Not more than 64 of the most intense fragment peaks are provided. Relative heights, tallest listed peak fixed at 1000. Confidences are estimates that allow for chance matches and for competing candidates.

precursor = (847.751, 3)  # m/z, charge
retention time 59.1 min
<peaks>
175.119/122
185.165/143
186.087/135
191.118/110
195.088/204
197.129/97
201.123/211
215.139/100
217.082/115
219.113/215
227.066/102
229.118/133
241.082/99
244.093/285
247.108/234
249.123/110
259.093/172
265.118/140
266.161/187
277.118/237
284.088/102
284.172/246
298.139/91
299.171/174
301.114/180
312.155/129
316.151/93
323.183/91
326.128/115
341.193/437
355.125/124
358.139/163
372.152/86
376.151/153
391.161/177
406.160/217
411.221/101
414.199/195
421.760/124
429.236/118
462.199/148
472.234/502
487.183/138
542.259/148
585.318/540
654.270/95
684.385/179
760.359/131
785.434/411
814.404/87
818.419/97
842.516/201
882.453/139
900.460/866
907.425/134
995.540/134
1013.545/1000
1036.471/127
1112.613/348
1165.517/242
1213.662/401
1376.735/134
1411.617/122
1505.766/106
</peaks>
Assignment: LGQDQFAFEEYTVIDTVIMGHK
Assignment confidence: 0.99
PTMs: none
Monoisotopic mass: 2540.2257 Da
Bonds covered: 17 of 21
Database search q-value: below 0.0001
Species: Aliivibrio salmonicida
Assigned peaks:
int. GQ: 186.09
int. FA-CO: 191.12
int. GH: 195.09
int. TV: 201.12
int. DT: 217.08
int. FA: 219.11
int. ID: 229.12
int. EE-H2O: 241.08
int. QD: 244.09
int. YT-H2O: 247.11
int. FE-CO: 249.12
int. EE: 259.09
int. YT: 265.12
y2-H2O: 266.16
int. FE: 277.12
y2: 284.17
int. DTV-H2O: 298.14
b3: 299.17
int. GQD: 301.11
int. DTV: 316.15
y3-H2O: 323.18
int. MGH: 326.13
y3: 341.19
int. QDQ: 372.15
int. DQF: 391.16
int. FEE: 406.16
b4: 414.20
int. TVID: 429.24
int. DQFA: 462.20
y4: 472.23
b5: 542.26
y5: 585.32
y6: 684.39
b7: 760.36
y7: 785.43
y8-H2O: 882.45
y8: 900.46
b8: 907.43
y9-H2O: 995.54
y9: 1013.55
b9: 1036.47
y10: 1112.61
b10: 1165.52
y11: 1213.66
y12: 1376.74
b12-H2O: 1411.62
y13: 1505.77

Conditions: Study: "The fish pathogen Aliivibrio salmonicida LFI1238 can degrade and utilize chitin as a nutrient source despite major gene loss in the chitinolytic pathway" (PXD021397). The sample under study is from Aliivibrio salmonicida LFI1238. Sample details: strain: LFI1238; medium: minimal medium with 1% beta-chitin as sole carbon source; time: mid-exponential phase. Digest: trypsin. Run on Q Exactive, fragmented with HCD.